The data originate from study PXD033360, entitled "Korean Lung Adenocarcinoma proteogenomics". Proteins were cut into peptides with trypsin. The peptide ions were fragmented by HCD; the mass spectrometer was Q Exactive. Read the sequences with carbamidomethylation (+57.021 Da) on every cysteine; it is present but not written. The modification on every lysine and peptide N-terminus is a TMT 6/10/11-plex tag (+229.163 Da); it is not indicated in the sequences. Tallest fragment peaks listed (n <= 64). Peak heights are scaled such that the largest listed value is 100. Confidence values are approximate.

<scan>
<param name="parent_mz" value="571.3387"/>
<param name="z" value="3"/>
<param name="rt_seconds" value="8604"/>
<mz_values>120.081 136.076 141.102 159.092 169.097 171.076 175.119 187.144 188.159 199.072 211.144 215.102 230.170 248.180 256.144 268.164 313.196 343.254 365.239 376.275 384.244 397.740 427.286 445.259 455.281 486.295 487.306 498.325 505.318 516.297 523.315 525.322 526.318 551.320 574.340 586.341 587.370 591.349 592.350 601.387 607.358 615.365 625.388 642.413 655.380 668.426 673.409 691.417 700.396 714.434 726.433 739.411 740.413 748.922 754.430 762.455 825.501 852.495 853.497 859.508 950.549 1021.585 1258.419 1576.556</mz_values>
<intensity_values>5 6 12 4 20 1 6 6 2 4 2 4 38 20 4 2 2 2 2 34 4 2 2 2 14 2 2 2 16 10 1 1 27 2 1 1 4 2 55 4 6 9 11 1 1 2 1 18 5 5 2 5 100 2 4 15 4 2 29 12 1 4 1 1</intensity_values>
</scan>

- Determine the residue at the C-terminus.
  Residue: lysine (K).

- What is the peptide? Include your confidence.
  PGAAVDLPAVSEK 0.99

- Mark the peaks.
  141.102 -> internal PA-CO, 169.097 -> internal PA, 211.144 -> internal LP, 215.102 -> internal VD, 230.170 -> intact tag, 268.164 -> internal PAV, 376.275 -> y1, 384.244 -> b2, 427.286 -> a3, 455.281 -> b3, 487.306 -> y2-H2O, 498.325 -> a4, 505.318 -> y2, 526.318 -> b4, 574.340 -> y3-H2O, 592.350 -> y3, 625.388 -> b5, 673.409 -> y4-H2O, 691.417 -> y4, 740.413 -> b6, 762.455 -> y5, 825.501 -> a7, 853.497 -> b7, 859.508 -> y6, 950.549 -> b8, 1021.585 -> b9